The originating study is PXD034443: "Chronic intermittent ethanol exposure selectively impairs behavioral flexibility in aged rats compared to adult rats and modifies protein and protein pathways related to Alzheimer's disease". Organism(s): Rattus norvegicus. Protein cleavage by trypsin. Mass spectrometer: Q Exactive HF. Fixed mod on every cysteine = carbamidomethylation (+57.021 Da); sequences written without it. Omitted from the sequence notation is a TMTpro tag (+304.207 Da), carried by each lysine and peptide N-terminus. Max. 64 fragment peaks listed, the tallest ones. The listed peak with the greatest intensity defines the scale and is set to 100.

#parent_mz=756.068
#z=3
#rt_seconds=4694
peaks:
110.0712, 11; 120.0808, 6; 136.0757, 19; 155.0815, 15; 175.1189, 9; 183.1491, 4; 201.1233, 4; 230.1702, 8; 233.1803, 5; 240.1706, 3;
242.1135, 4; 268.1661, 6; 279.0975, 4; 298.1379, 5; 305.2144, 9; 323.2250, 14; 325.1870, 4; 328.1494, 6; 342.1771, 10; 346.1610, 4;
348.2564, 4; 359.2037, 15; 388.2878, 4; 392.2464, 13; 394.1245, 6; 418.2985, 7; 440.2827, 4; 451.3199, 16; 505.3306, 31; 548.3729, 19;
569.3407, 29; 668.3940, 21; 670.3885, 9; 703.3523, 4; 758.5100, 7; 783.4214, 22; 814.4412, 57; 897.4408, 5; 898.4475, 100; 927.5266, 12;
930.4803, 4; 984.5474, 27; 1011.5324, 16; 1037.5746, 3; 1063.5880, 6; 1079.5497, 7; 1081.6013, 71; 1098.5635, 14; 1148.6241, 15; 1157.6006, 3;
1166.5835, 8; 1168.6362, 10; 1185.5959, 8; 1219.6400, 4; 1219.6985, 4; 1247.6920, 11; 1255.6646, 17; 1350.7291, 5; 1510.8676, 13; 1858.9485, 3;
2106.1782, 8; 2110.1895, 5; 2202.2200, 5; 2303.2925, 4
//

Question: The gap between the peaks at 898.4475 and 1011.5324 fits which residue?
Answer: A residue mass of 113.0841, that of leucine or isoleucine (L/I), matches the observed gap of 113.0849.

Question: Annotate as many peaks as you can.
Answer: 136.0757 -> imm. Y, 155.0815 -> PG internal, 175.1189 -> y1, 201.1233 -> IS internal, 242.1135 -> SPG internal, 268.1661 -> PGL internal, 279.0975 -> YD internal, 305.2144 -> cleaved tag, 325.1870 -> PGLG internal, 342.1771 -> y3-NH3, 359.2037 -> y3, 392.2464 -> b1, 394.1245 -> YDD internal, 505.3306 -> b2, 569.3407 -> y5, 668.3940 -> b3, 670.3885 -> y6, 783.4214 -> b4, 814.4412 -> y8, 898.4475 -> b5, 927.5266 -> y9, 984.5474 -> y10, 1011.5324 -> b6, 1063.5880 -> y11-H2O, 1081.6013 -> y11, 1098.5635 -> b7, 1157.6006 -> a8, 1168.6362 -> y12, 1185.5959 -> b8, 1255.6646 -> y13, 1350.7291 -> y14-H2O

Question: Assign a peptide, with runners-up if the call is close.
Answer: SIYDDISSPGLGSTPLPSR, 99%

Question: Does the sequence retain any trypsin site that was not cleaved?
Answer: Count: 0.

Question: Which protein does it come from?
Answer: Nucleoporin NUP35 (Nup35, Q68FY1), residues 93 to 111.